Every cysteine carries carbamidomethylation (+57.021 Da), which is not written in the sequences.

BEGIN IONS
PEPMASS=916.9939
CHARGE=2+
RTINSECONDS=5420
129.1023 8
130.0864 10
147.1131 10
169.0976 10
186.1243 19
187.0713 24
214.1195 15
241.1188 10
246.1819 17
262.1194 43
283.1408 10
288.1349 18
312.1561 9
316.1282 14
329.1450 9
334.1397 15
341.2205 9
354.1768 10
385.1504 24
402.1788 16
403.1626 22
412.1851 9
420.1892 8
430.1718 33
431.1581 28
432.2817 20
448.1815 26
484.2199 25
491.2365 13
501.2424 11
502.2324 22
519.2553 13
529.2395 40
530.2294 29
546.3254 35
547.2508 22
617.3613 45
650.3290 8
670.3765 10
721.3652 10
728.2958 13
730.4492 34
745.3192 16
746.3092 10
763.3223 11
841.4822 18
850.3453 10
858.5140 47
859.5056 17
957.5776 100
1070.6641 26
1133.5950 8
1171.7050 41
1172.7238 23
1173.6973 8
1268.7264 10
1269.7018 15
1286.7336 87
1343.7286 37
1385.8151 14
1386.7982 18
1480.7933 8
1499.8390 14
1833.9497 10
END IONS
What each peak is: {"147.1131": "y1", "246.1819": "y2", "432.2817": "y4", "546.3254": "y5", "617.3613": "y6", "730.4492": "y7", "858.5140": "y8", "957.5776": "y9", "1070.6641": "y10", "1171.7050": "y11", "1286.7336": "y12", "1385.8151": "y13", "1499.8390": "y14", "187.0713": "b2", "334.1397": "b3", "448.1815": "b4", "547.2508": "b5", "763.3223": "b7", "129.1023": "y1-H2O", "130.0864": "y1-NH3", "841.4822": "y8-NH3", "1268.7264": "y12-H2O", "1269.7018": "y12-NH3", "316.1282": "b3-H2O", "430.1718": "b4-H2O", "431.1581": "b4-NH3", "529.2395": "b5-H2O", "530.2294": "b5-NH3", "745.3192": "b7-H2O", "420.1892": "a4", "519.2553": "a5", "186.1243": "NV-CO internal", "214.1195": "NV internal", "262.1194": "FN internal", "329.1450": "NVD internal", "341.2205": "IVQ internal"}
Call: EGFNVDTIVQLANSVVK (very high, 99%)
Modified residues: none
Mass error: +2.9 ppm
Share of listed intensity explained: 70%
Observed mass: 1831.973 Da
Residues whose order the peaks leave open: E1-G2, S14-V15

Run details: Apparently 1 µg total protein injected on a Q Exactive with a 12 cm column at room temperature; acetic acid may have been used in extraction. Proteins were digested with trypsin. Precursor fragmentation: HCD.